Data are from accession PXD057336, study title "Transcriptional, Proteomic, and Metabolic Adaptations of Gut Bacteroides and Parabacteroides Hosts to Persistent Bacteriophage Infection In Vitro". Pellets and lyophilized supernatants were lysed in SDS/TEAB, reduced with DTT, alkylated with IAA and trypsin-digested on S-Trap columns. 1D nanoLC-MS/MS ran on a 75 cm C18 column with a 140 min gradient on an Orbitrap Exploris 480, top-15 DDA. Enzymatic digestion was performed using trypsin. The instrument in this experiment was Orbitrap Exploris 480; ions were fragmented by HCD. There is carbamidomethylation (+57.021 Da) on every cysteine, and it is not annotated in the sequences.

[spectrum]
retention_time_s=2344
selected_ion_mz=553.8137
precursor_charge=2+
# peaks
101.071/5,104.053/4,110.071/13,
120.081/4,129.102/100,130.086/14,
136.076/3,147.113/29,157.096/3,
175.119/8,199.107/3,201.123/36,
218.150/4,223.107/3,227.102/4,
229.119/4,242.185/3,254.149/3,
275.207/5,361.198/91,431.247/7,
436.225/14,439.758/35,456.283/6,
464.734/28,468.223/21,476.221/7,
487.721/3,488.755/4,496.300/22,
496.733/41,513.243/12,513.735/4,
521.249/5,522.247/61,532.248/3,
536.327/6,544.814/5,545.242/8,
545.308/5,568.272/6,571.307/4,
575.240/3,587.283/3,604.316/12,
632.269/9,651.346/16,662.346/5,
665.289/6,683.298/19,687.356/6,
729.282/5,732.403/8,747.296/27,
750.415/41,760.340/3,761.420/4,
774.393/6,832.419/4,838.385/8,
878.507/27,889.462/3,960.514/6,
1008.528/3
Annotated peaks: 147.113 y1, 275.207 y2, 651.346 y5, 750.415 y6, 878.507 y7, 439.758 y7²⁺, 496.300 y8²⁺, 229.119 b2, 456.283 b4, 571.307 b5, 832.419 b7, 960.514 b8, 129.102 y1-H2O, 130.086 y1-NH3, 732.403 y6-H2O, 431.247 y7-NH3²⁺, 201.123 a2, 120.081 imm F
Rank 1: DIKVDNFKK (99%)
PTMs: none
Elemental formula: C50H83N13O15
Cleavages seen: 7 of 8
Precursor neutral mass: 1105.613 Da